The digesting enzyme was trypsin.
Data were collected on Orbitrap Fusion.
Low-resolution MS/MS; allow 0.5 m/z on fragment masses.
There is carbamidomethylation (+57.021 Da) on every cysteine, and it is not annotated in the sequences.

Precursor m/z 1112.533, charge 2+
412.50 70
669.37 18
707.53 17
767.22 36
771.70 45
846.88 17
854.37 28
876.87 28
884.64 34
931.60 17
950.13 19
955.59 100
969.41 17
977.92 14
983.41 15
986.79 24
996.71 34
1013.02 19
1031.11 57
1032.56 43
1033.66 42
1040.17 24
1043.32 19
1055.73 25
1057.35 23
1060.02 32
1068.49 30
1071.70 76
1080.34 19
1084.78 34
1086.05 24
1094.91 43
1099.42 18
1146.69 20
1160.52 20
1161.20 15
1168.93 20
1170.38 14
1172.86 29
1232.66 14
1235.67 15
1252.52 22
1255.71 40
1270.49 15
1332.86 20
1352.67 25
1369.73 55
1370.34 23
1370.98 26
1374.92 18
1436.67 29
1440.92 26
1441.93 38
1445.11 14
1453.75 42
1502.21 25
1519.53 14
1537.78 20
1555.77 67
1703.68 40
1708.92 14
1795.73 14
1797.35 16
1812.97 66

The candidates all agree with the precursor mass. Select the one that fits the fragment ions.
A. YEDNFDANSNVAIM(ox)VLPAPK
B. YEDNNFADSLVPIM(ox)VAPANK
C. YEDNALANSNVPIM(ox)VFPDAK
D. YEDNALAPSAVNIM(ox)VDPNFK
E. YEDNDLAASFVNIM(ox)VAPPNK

Answer: A
b and y ions matched in the spectrum: 15 for A, 9 for B, 3 for C, 2 for D and 2 for E.

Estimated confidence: 0.99
Peaks accounted for: 412.50 (y4), 771.70 (y7), 884.64 (y8), 955.59 (y9), 1168.93 (y11), 1255.71 (y12), 1369.73 (y13), 1440.92 (y14), 1555.77 (y15), 1031.11 (y19 2+), 669.37 (b5), 969.41 (b8), 1170.38 (b10), 1453.75 (b13), 1812.97 (b16), 767.22 (b6-NH3), 1252.52 (b11-NH3), 1436.67 (b13-NH3)